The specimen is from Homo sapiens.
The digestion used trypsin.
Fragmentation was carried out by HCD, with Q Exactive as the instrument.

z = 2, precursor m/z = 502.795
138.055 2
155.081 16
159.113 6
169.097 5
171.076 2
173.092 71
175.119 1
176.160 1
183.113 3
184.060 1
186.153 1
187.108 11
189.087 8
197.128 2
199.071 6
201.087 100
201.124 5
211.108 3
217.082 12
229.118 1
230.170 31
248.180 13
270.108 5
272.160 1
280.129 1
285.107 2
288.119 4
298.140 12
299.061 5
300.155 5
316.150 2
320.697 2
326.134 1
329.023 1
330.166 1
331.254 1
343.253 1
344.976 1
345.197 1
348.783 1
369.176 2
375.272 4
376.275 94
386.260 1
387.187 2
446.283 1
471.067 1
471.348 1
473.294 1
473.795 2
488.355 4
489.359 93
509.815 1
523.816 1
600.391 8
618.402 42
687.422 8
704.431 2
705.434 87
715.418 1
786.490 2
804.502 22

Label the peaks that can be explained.
int(VS-CO) at 159.113, int(VS-H2O) at 169.097, a2 at 173.092, int(VS) at 187.108, int(SE-CO) at 189.087, int(SE-H2O) at 199.071, b2 at 201.087, int(EV-CO) at 201.124, int(EV-H2O) at 211.108, int(SE) at 217.082, int(EV) at 229.118, whole tag at 230.170, a3 at 272.160, int(EVS-H2O) at 298.140, b3 at 300.155, int(EVS) at 316.150, int(SEL) at 330.166, b4-H2O at 369.176, y1 at 376.275, b4 at 387.187, y2-H2O at 471.348, y2 at 489.359, y3-H2O at 600.391, y3 at 618.402, y4-H2O at 687.422, y4 at 705.434, y5-H2O at 786.490, y5 at 804.502

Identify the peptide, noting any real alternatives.
AEVSELK[+229.1629], probability 0.98